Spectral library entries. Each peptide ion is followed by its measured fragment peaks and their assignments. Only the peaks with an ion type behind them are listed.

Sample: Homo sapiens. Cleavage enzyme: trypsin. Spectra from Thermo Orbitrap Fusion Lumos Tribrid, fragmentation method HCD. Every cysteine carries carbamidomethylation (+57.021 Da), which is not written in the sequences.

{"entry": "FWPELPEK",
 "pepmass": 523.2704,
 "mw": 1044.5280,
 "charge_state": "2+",
 "peak_mz": [84.081, 86.096, 120.081, 129.102, 130.086, 147.112, 159.091, 199.107, 227.102, 258.145, 276.155, 306.159, 334.154, 340.186, 355.195, 356.697, 373.207, 468.280, 486.290, 566.278, 615.335, 712.385],
 "int": [5.5, 9.6, 63.5, 7.2, 3.9, 16.0, 21.5, 10.6, 44.9, 4.2, 8.5, 51.5, 13.5, 22.2, 5.9, 12.6, 100.0, 5.1, 28.6, 4.0, 5.1, 53.6],
 "ann": ["imm(K-NH3)", "imm(L/I)", "imm(F)", "y1-H2O+", "y1-NH3+", "y1+", "imm(W)", "int. PE-CO", "int. PE", "y2-H2O+", "y2+", "a2+", "b2+", "int. PEL", "y3-H2O+", "y6++", "y3+", "y4-H2O+", "y4+", "int. PELPE", "y5+", "y6+"]}
Posterior probability: 0.99

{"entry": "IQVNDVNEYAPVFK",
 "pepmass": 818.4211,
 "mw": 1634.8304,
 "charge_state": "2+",
 "peak_mz": [120.081, 129.102, 130.086, 136.075, 147.112, 169.097, 169.133, 197.128, 200.138, 214.118, 214.154, 225.123, 228.133, 230.076, 242.149, 244.092, 268.166, 276.169, 294.181, 325.149, 329.145, 341.218, 343.161, 344.197, 393.249, 407.155, 443.191, 457.204, 478.195, 490.302, 553.266, 561.339, 724.401, 835.431, 853.443, 967.483, 1181.581, 1182.584, 1278.587, 1295.625],
 "int": [4.4, 7.1, 4.3, 5.0, 7.8, 3.5, 12.2, 17.2, 7.1, 4.2, 3.6, 22.0, 4.4, 5.5, 68.6, 9.8, 3.1, 6.6, 43.2, 4.7, 18.9, 5.1, 4.9, 11.3, 4.0, 11.5, 2.7, 3.2, 6.4, 100.0, 2.8, 27.6, 14.8, 2.5, 5.9, 10.5, 2.7, 2.9, 2.7, 6.6],
 "ann": ["imm(F)", "y1-H2O+", "y1-NH3+", "imm(Y)", "y1+", "int. AP", "int. PV-CO", "int. PV", "int. QV-CO", "int. VN", "a2+", "b2-NH3+", "int. QV", "int. ND", "b2+", "int. NE", "int. APV", "y2-H2O+", "y2+", "int. VNE-H2O", "int. VND", "b3+", "int. VNE", "int. PVF", "y3+", "int. NEY", "int. NDVN", "int. QVND", "int. NEYA", "y4+", "b5-NH3+", "y5+", "y6+", "y7-H2O+", "y7+", "y8+", "y10+", "y10+ 13C", "y11-NH3+", "y11+"]}
Posterior probability: 0.99

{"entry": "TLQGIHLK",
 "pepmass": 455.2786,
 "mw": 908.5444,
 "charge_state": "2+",
 "peak_mz": [84.044, 84.080, 86.096, 101.071, 110.071, 129.102, 130.086, 147.113, 187.144, 197.128, 215.139, 223.155, 251.150, 260.195, 299.173, 308.172, 339.701, 397.256, 436.229, 567.363, 678.396, 695.422],
 "int": [24.2, 10.8, 43.3, 24.5, 27.5, 10.0, 7.6, 9.1, 100.0, 7.6, 12.2, 7.6, 11.5, 4.5, 2.7, 13.8, 5.8, 14.0, 5.3, 10.2, 11.1, 4.8],
 "ann": ["imm(Q-NH3)", "imm(K-NH3)", "imm(L/I)", "imm(Q)", "imm(H)", "y1-H2O+", "y1-NH3+", "y1+", "a2+", "b2-H2O+", "b2+", "int. IH-CO", "int. IH", "y2+", "int. LQG", "int. GIH", "y6-NH3++", "y3+", "int. QGIH", "y5+", "y6-NH3+", "y6+"]}
Posterior probability: 0.98

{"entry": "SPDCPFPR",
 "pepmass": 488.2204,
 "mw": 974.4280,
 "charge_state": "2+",
 "peak_mz": [120.081, 133.043, 157.097, 167.081, 175.118, 185.091, 213.086, 217.133, 245.128, 255.145, 272.171, 276.065, 282.108, 300.118, 338.665, 373.117, 405.157, 419.239, 444.704, 516.291, 659.298, 676.321, 791.346],
 "int": [9.1, 11.4, 51.2, 7.2, 18.4, 30.2, 44.7, 4.9, 4.2, 31.2, 26.4, 6.9, 14.6, 27.1, 5.3, 14.0, 4.4, 9.7, 16.5, 100.0, 4.4, 52.2, 26.1],
 "ann": ["imm(F)", "imm(C(cam))", "a2+", "b2-H2O+", "y1+", "b2+", "int. PD", "int. PF-CO", "int. PF", "y2-NH3+", "y2+", "int. DC", "b3-H2O+", "b3+", "y5++", "int. PDC", "int. CPF", "y3+", "y7++", "y4+", "y5-NH3+", "y5+", "y6+"]}
Posterior probability: 0.99

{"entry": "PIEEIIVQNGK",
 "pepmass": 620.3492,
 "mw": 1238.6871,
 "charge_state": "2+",
 "peak_mz": [86.096, 101.071, 129.102, 130.086, 147.113, 183.149, 185.164, 199.180, 204.134, 211.144, 213.159, 215.139, 227.175, 228.134, 231.096, 241.083, 243.108, 243.134, 259.092, 300.131, 301.151, 318.178, 340.187, 341.221, 342.176, 354.167, 356.218, 372.177, 428.226, 429.210, 441.236, 446.237, 469.230, 485.261, 528.281, 545.305, 554.320, 582.314, 641.367, 658.390, 695.395, 754.451, 771.473, 882.504, 900.514, 1029.561],
 "int": [17.9, 2.7, 6.2, 2.2, 5.2, 100.0, 2.6, 3.7, 8.0, 28.1, 2.9, 5.7, 3.2, 5.1, 2.3, 2.1, 2.7, 7.9, 10.3, 2.7, 5.7, 22.4, 17.8, 2.5, 2.2, 7.1, 2.9, 22.6, 10.9, 20.8, 3.5, 19.8, 25.5, 11.8, 6.5, 29.1, 4.1, 10.9, 2.3, 19.2, 4.6, 2.2, 7.8, 2.2, 6.7, 8.5],
 "ann": ["imm(L/I)", "imm(Q)", "y1-H2O+", "y1-NH3+", "y1+", "a2+", "int. IV-CO", "int. II-CO", "y2+", "b2+", "int. IV", "int. IE-CO", "int. II", "int. VQ", "int. EE-CO", "int. EE-H2O", "int. QN", "int. IE", "int. EE", "int. QNG", "y3-NH3+", "y3+", "b3+", "int. IVQ", "int. VQN", "int. IEE-H2O", "int. EII", "int. IEE", "y4-H2O+", "y4-NH3+", "a4+", "y4+", "b4+", "int. IEEI", "y5-NH3+", "y5+", "a5+", "b5+", "y6-NH3+", "y6+", "b6+", "y7-NH3+", "y7+", "y8-H2O+", "y8+", "y9+"]}
Posterior probability: 0.99

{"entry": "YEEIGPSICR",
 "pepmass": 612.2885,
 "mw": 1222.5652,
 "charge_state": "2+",
 "peak_mz": [86.096, 102.055, 136.075, 173.128, 175.119, 201.123, 241.082, 259.091, 265.118, 293.113, 316.665, 318.121, 422.156, 448.229, 632.319, 672.310, 689.340, 802.424, 931.463, 932.462],
 "int": [83.1, 8.0, 90.4, 9.6, 14.3, 8.1, 7.5, 15.7, 68.5, 79.2, 6.3, 10.6, 32.0, 9.4, 37.5, 15.4, 100.0, 37.3, 30.7, 35.0],
 "ann": ["imm(L/I)", "imm(E)", "imm(Y)", "int. SI-CO", "y1+", "int. SI", "int. EE-H2O", "int. EE", "a2+", "b2+", "y5++", "y2-NH3+", "b3+", "y3+", "y5+", "y6-NH3+", "y6+", "y7+", "y8+", "y8+ 13C"]}
Posterior probability: 0.99